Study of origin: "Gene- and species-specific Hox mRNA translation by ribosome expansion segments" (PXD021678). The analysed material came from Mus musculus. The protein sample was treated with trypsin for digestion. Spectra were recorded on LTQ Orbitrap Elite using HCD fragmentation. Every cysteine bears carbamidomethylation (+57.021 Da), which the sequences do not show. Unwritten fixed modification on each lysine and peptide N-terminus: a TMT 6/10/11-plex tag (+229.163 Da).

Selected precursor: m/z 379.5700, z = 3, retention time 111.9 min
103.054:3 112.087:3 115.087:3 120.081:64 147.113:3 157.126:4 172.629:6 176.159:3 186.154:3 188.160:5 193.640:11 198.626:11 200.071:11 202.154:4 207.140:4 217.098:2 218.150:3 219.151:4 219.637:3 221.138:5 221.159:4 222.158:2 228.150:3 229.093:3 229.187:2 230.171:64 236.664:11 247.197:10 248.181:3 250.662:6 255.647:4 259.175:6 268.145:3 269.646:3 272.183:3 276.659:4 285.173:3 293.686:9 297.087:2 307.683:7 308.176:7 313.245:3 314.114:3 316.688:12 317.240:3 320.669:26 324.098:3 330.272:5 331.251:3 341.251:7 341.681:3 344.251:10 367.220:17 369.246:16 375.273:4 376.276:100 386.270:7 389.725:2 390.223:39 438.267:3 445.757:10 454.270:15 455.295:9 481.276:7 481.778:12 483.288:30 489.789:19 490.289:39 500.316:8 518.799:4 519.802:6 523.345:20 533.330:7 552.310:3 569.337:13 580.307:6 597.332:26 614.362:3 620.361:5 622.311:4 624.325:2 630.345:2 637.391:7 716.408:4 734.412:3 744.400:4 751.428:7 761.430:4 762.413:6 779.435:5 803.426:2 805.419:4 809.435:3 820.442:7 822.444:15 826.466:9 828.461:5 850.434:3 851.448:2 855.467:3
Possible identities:
1. GRGGGFK (toss-up)
2. RGGGGFK (long shot)
Neutral mass: 1135.688 Da
Peaks accounted for (first sequence): y1 at 376.28, F immonium at 120.08, tag ion at 230.17, b3-17 at 483.29, b5-17 at 597.33, y2 at 523.35, b3 at 500.32, b5^2+ at 307.68, y4 at 637.39, b3^2+ at 250.66, y4-17 at 620.36, b6-17 at 744.40, b6 at 761.43, b5 at 614.36, R-17 immonium at 112.09